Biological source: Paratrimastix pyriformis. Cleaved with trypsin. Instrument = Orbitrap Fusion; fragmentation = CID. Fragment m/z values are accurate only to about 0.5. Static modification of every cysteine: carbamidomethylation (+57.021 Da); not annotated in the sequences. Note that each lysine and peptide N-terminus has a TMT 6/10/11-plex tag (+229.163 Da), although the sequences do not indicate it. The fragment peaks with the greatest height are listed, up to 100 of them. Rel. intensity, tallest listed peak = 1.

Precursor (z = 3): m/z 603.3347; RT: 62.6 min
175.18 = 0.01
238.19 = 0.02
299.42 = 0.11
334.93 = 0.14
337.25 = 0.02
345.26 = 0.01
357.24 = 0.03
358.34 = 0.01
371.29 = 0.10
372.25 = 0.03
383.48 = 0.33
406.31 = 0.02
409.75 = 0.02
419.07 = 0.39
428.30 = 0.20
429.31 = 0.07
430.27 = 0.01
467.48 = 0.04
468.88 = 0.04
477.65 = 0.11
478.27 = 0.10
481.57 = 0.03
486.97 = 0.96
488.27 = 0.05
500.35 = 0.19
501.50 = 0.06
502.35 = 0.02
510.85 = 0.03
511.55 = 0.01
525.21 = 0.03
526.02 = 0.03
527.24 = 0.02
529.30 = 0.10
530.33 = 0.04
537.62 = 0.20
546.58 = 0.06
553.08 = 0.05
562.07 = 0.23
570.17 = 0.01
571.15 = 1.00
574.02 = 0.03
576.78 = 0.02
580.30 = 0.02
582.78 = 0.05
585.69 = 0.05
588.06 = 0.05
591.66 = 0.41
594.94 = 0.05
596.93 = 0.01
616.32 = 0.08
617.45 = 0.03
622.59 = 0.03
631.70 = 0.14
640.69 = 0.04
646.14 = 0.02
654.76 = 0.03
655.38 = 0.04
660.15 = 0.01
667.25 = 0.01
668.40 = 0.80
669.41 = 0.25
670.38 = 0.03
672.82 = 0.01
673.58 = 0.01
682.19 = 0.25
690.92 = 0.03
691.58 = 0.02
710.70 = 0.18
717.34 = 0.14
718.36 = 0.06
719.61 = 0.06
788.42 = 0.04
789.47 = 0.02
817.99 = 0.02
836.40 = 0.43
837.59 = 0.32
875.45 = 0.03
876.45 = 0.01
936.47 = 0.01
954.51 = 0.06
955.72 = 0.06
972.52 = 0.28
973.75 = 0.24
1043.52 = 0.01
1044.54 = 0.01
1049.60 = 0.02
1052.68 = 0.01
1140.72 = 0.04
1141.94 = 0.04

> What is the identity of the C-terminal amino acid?
R, that is, arginine.

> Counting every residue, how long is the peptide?
Residue count: 18.

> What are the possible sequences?
AAGAPAPAPSATSTGPVR
How sure: high

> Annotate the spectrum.
371.29 = y3 | 428.30 = y4 | 529.30 = y5 | 616.32 = y6 | 717.34 = y7 | 788.42 = y8 | 875.45 = y9 | 972.52 = y10 | 486.97 = y10++ | 1043.52 = y11 | 1140.72 = y12 | 571.15 = y12++ | 654.76 = y14++ | 500.35 = b4 | 299.42 = b5++ | 668.40 = b6 | 334.93 = b6++ | 383.48 = b7++ | 836.40 = b8 | 467.48 = b9++ | 510.85 = b10++ | 954.51 = y10-H2O | 501.50 = b4 isotope | 530.33 = y5 isotope | 617.45 = y6 isotope | 669.41 = b6 isotope | 718.36 = y7 isotope | 789.47 = y8 isotope | 876.45 = y9 isotope | 1044.54 = y11 isotope

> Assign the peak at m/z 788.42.
The signal at m/z 788.42 is annotated y8: the last 8 residues (ATSTGPVR), charge 1+.

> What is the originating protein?
Arsenite methyltransferase (PAPYR_6940, A0ABQ8UHB6), residues 663 to 680.

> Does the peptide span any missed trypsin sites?
None were missed.